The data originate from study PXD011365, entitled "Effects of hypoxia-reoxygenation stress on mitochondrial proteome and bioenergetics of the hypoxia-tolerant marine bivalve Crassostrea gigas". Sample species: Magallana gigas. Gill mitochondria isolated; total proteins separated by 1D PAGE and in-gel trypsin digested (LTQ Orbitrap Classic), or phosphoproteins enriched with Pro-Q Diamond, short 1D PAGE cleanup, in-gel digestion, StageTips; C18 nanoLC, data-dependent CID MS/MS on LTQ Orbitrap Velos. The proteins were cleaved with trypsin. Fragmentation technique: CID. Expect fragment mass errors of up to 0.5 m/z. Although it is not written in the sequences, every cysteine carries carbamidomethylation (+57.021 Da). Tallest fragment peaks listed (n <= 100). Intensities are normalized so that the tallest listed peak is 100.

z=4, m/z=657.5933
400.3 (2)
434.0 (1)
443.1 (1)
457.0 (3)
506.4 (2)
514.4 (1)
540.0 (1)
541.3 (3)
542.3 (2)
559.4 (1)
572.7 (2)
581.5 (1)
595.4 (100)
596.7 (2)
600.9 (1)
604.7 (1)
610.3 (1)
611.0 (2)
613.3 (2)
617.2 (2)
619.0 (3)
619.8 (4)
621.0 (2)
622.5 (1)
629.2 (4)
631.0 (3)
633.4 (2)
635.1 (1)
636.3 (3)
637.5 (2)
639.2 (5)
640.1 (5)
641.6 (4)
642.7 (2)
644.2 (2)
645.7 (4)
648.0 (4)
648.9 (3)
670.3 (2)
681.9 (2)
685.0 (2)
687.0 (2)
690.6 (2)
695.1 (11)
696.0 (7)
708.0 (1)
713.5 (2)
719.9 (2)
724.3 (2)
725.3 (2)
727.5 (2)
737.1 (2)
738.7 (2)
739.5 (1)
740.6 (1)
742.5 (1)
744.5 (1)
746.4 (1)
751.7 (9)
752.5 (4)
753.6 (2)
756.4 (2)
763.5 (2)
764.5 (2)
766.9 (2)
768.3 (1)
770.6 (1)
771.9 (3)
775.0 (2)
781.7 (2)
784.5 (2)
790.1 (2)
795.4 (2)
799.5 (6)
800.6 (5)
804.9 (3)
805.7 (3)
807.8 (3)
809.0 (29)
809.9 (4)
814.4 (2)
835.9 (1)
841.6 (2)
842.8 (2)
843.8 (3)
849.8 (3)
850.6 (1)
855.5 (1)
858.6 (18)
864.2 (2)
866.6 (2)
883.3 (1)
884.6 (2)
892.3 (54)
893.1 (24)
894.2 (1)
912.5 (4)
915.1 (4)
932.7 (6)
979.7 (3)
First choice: KIEGLEELVNLEELYASHNGIEK - 99%
Chemical formula: C116H187N29O40
Precursor mass error: -1.9 ppm
Explained intensity: 20%
Bonds covered: 9 of 22
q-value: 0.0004
Neutral mass: 2626.344 Da
Annotated peaks:
m/z 784.5: y7
m/z 631.0: y11++
m/z 695.1: y12++
m/z 751.7: y13++
m/z 809.0: y14++
m/z 858.6: y15++
m/z 915.1: y16++
m/z 979.7: y17++
m/z 541.3: b5
m/z 799.5: b7
m/z 912.5: b8